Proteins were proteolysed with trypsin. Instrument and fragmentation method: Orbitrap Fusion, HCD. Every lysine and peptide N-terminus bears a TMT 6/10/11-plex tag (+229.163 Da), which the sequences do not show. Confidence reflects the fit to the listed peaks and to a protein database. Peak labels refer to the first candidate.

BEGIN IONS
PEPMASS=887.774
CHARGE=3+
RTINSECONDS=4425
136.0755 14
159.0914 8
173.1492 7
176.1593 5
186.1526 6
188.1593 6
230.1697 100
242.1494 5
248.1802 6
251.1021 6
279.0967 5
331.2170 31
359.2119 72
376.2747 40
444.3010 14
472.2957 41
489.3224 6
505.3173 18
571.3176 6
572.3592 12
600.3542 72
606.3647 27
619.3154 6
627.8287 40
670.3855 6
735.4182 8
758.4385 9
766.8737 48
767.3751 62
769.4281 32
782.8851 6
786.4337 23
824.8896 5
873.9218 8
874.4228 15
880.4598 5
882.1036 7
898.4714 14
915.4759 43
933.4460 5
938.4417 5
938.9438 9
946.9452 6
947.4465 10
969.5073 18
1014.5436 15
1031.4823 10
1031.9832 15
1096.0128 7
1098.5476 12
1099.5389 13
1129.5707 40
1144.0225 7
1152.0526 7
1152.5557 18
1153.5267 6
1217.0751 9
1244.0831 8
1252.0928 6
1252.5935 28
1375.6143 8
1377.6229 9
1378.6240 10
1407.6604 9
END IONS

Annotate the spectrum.
376.2747 [y1 +K]; 505.3173 [y2 +E]; 606.3647 [y3 +T]; 769.4281 [y4 +Y]; 898.4714 [y5 +E]; 969.5073 [y6 +A]; 1098.5476 [y7 +E]; 627.8287 [y8++ +R]; 766.8737 [y10++ +YD]; 873.9218 [y12++ +VD]; 938.4417 [y13++ +E]; 1031.4823 [y14++ +W]; 1152.0526 [y16++ +LQ]; 359.2119 [b1 +E]; 472.2957 [b2 +L]; 600.3542 [b3 +Q]; 786.4337 [b4 +W]; 915.4759 [b5 +E]; 1014.5436 [b6 +V]; 1129.5707 [b7 +D]; 1407.6604 [b9 +YD]; 946.9452 [b13++]; 880.4598 [y5-H2O]; 619.3154 [y8-NH3++]; 331.2170 [a1]; 444.3010 [a2]; 572.3592 [a3]; 758.4385 [a4]; 882.1036 [precursor-NH3+++]; 242.1494 [LQ internal]; 251.1021 [DY-CO internal]; 279.0967 [DY internal]; 136.0755 [imm. Y]; 159.0914 [imm. W]; 230.1697 [cleaved tag]; 767.3751 [y10++ isotope]; 874.4228 [y12++ isotope]; 938.9438 [y13++ isotope]; 947.4465 [b13++ isotope]; 1031.9832 [y14++ isotope]; 1152.5557 [y16++ isotope]

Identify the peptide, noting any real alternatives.
ELQWEVDYDREAEYTEK (very strong, 99%)

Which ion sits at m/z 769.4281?
The ion y4 gives the peak at m/z 769.4281; it corresponds to the last 4 residues (YTEK), charge 1+.

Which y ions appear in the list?
y1, y2, y3, y4, y5, y6, y7, y8, y10, y12, y13, y14 and y16.

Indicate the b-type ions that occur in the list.
b1, b2, b3, b4, b5, b6, b7, b9 and b13.